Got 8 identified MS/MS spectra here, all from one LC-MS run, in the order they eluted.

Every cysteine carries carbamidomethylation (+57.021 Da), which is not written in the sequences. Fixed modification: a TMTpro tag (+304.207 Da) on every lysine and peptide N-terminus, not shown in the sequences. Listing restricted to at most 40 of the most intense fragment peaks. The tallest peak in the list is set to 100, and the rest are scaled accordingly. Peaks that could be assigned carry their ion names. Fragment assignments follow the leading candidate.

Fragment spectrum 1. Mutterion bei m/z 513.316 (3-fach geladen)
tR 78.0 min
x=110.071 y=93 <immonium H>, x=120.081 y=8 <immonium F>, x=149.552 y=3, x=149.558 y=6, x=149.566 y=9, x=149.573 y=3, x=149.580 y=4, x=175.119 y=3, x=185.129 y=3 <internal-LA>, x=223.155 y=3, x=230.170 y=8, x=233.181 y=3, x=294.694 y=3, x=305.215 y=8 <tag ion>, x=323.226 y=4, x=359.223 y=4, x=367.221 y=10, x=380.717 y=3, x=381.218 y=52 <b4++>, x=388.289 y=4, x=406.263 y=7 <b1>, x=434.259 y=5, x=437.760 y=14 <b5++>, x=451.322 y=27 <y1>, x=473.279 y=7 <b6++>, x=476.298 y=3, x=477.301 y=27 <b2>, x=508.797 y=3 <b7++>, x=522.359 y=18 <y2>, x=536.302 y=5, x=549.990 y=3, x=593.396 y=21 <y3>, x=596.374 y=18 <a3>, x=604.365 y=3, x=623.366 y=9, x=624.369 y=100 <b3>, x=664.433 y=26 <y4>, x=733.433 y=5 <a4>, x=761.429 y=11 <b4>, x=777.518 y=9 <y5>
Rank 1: TAFHLAAAK (confidence 0.99)
Taxon: Mus musculus | Precursor neutral mass: 1536.926 Da | Residues whose order the peaks leave open: none

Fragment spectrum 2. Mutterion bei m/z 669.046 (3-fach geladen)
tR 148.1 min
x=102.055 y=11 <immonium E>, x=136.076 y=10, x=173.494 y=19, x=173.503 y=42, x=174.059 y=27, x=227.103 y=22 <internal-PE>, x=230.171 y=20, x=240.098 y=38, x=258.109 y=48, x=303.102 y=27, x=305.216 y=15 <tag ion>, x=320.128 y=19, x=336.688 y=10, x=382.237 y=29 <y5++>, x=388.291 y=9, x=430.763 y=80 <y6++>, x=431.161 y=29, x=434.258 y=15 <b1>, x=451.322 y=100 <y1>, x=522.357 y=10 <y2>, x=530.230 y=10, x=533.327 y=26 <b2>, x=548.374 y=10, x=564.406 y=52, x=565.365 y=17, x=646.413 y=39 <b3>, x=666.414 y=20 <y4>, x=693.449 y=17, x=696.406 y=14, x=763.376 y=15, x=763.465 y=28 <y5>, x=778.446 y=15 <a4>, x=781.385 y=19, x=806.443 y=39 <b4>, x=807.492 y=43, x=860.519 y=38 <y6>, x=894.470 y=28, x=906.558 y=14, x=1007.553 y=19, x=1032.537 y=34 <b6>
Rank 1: EVLCPELPPGSAK (confidence 0.99)
Precursor neutral mass: 2004.116 Da | Residues whose order the peaks leave open: P5-E6, G10-S11

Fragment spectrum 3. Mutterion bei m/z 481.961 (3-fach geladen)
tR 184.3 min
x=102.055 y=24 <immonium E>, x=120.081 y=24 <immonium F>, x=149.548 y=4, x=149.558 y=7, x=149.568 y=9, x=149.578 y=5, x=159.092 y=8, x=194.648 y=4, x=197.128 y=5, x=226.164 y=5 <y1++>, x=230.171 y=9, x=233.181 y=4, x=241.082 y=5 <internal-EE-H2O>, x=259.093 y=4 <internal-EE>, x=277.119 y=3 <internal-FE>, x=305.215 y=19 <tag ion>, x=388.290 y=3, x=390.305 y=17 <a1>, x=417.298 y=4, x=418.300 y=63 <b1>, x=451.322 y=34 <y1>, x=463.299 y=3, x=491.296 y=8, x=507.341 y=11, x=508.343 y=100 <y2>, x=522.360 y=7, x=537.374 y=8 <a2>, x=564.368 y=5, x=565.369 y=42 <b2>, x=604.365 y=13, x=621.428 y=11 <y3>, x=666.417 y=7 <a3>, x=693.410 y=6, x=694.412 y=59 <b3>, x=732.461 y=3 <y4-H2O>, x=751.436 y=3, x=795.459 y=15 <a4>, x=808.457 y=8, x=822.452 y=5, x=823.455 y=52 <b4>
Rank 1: LFEELGK (confidence 0.98)
Precursor neutral mass: 1442.861 Da | Residues whose order the peaks leave open: none

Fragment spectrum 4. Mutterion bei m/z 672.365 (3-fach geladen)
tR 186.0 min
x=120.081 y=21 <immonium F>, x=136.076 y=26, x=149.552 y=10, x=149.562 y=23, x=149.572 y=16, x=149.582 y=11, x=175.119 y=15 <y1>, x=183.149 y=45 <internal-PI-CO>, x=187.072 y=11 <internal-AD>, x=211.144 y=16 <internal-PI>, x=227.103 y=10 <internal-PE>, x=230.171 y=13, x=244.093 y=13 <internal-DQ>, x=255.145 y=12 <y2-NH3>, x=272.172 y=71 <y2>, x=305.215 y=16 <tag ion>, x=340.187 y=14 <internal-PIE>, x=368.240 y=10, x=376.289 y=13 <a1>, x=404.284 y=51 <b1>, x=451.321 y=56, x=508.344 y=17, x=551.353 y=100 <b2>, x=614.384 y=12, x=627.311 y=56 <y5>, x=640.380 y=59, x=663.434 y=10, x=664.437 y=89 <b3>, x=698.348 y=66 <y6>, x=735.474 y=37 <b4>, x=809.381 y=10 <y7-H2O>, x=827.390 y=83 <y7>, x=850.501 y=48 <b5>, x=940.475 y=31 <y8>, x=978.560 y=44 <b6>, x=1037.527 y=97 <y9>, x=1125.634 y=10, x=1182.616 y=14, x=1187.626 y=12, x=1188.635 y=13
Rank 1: VFLADQPIEAPEEPR (confidence 0.99)
Precursor neutral mass: 2014.073 Da | Residues whose order the peaks leave open: P11-E13

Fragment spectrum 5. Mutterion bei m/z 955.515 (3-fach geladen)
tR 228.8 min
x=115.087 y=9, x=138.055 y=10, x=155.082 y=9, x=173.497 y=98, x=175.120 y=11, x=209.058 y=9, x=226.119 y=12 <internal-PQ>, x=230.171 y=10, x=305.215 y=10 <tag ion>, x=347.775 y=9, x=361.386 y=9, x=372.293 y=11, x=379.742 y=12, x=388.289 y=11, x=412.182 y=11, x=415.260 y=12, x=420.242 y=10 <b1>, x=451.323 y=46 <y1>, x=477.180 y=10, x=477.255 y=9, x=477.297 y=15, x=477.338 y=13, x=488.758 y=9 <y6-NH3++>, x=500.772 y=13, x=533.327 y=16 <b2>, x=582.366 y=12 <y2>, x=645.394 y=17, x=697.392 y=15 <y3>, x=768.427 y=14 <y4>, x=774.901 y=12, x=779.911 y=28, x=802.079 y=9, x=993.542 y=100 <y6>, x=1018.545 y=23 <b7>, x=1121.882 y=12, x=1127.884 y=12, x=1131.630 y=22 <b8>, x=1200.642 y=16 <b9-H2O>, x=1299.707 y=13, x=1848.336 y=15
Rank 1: DLPTETGLSVINNNVPQADMK (confidence 0.90)
Taxon: Mus musculus | Precursor neutral mass: 2863.523 Da | Residues whose order the peaks leave open: P3-G7, S9-V15, P16-Q17

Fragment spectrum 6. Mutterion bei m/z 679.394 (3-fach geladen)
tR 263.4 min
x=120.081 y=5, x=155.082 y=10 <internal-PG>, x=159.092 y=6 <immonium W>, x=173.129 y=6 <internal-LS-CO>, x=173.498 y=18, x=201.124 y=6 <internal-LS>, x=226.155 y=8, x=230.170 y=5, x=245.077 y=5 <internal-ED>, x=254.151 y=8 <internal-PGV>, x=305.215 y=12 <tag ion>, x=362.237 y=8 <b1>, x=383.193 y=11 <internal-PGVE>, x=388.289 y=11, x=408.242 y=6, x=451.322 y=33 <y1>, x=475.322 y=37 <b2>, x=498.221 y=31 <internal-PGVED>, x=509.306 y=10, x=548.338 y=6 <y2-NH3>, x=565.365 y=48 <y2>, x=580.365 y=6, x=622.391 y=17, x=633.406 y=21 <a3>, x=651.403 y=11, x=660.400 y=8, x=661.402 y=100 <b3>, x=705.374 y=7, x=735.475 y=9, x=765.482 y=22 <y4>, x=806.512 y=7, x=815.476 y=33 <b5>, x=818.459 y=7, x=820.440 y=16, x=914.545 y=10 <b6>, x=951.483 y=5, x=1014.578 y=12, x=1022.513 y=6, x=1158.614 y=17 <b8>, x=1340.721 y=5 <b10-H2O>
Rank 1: GLWPGVEDLSLNK (confidence 0.99)
Taxon: Mus musculus | Precursor neutral mass: 2035.160 Da | Residues whose order the peaks leave open: P4-G5, E7-D8, S10-L11

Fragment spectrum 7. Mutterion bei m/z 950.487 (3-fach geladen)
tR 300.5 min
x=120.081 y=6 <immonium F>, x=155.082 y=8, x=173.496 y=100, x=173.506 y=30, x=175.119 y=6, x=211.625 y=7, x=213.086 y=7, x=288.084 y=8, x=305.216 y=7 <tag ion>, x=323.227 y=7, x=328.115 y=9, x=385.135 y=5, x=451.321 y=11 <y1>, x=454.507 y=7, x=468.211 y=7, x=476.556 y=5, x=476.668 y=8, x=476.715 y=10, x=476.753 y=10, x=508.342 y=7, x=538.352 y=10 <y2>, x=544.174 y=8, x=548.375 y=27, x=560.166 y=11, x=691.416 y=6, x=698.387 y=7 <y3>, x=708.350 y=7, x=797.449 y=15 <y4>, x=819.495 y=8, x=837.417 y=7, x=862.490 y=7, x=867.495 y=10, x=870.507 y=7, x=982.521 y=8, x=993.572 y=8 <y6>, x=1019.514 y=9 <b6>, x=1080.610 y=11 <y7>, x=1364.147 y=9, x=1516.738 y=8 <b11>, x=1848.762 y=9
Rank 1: SFFGFEGPDDLPGVSPVVCSK (confidence 0.90)
Taxon: Mus musculus | Precursor neutral mass: 2848.439 Da | Residues whose order the peaks leave open: S1-E6, G7-L11, P12-V14, P16-V17

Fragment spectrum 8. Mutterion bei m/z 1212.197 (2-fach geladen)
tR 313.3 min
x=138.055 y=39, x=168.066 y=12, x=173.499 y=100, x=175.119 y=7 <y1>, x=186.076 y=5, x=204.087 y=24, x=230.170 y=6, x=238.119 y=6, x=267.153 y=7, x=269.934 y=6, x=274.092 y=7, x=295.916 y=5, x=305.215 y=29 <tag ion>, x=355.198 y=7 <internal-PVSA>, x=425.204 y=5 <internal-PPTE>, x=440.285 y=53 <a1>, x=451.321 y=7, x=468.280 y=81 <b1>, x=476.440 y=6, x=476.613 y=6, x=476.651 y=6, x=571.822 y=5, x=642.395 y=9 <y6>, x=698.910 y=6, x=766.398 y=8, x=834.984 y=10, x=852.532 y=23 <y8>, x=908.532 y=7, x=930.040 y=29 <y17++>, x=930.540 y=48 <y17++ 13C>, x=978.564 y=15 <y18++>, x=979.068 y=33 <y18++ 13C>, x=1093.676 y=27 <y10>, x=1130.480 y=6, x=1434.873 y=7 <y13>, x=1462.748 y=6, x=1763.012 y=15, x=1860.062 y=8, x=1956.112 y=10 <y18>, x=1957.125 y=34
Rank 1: YPPPTELLDLQPLPVSALR (confidence 0.90)
Taxon: Mus musculus | Precursor neutral mass: 2422.379 Da | Residues whose order the peaks leave open: P3-E6, L7-D9, L10-Q11, P12-L13, P14-L18

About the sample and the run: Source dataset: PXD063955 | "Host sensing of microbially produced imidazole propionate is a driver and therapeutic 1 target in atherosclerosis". Organism(s): Mus musculus. For digestion, trypsin was used. Precursors were fragmented using HCD; instrument: Orbitrap Fusion.